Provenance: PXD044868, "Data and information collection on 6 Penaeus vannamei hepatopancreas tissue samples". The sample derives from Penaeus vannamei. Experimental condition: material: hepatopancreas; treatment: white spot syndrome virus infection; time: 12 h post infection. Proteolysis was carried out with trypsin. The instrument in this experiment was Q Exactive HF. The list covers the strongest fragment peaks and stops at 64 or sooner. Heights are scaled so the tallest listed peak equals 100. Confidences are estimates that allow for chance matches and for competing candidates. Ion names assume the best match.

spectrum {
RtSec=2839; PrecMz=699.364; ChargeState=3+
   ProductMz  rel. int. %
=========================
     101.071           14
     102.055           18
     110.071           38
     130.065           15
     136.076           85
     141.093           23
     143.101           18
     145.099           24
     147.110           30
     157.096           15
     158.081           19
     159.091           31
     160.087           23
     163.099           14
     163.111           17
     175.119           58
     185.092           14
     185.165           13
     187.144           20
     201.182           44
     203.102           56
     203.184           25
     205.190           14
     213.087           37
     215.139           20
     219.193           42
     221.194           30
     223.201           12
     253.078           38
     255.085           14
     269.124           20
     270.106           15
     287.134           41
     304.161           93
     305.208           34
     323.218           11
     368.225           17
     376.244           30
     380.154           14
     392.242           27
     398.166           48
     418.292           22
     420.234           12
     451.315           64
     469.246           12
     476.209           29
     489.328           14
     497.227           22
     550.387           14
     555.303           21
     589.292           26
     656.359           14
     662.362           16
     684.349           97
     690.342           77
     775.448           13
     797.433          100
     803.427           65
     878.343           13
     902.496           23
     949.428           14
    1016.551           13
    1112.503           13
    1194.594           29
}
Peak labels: 175.119 y1 +R | 304.161 y2 +E | 476.209 y4 +GN(deam) | 589.292 y5 +I | 690.342 y6 +T | 803.427 y7 +I | 902.496 y8 +V | 392.242 b1 +(itraq8)-S | 555.303 b2 +Y | 684.349 b3 +Q(deam) | 797.433 b4 +L | 1194.594 b8 | 287.134 y2-NH3 | 656.359 a3 | 185.092 internal-PD-CO | 187.144 internal-IT-CO | 213.087 internal-PD | 215.139 internal-IT | 270.106 internal-PDG | 398.166 internal-PDGQ | 101.071 Imm-Q | 102.055 Imm-E | 136.076 Imm-Y
Call: (itraq8)-SYQ(deam)LPDGQVITIGN(deam)ER
Match probability: 99%
Chemical formula: C84[13C]7H146N23[15N]O32; Theoretical neutral mass: 2095.0740 Da; Intensity explained: 51%; Bonds covered: 11 of 15; Species: Penaeus vannamei; Residues whose order the peaks leave open: P5-Q8, G13-N14